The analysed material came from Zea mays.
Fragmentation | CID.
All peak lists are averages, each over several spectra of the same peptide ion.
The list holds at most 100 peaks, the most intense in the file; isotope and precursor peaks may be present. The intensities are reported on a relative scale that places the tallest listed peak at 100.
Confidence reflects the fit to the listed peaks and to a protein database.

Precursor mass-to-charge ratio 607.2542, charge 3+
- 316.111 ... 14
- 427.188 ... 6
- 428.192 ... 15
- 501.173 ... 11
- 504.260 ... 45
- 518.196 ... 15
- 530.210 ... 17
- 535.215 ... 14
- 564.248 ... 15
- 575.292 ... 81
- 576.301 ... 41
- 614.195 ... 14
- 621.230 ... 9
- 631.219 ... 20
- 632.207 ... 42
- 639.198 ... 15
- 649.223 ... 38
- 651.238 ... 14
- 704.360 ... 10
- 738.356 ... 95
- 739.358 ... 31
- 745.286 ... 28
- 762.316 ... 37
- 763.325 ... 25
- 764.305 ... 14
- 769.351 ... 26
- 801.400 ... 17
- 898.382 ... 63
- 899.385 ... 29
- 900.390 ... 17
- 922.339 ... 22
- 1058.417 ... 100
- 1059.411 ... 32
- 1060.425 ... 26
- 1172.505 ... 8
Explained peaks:
316.111	internal-ADE
501.173	b5-NH3
504.260	y4
518.196	b5
575.292	y5
576.301	y5 isotope
621.230	a6
631.219	b6-H2O
632.207	b6-NH3
649.223	b6
738.356	y6
739.358	y6 isotope
745.286	b7-NH3
762.316	b7
763.325	b7 isotope
898.382	y7
899.385	y7 isotope
900.390	y7 2nd isotope
922.339	b8
1058.417	y8
1059.411	y8 isotope
1060.425	y8 2nd isotope
Call: ATAC[+57.0215]NMLC[+57.0215]C[+57.0215]YADELK
Confidence in the match: 0.99
Modified residues: carbamidomethylation on C4, carbamidomethylation on C8 and carbamidomethylation on C9
Formula: C73H118N20O26S4
Theoretical neutral mass: 1818.7409 Da
Intensity explained: 82%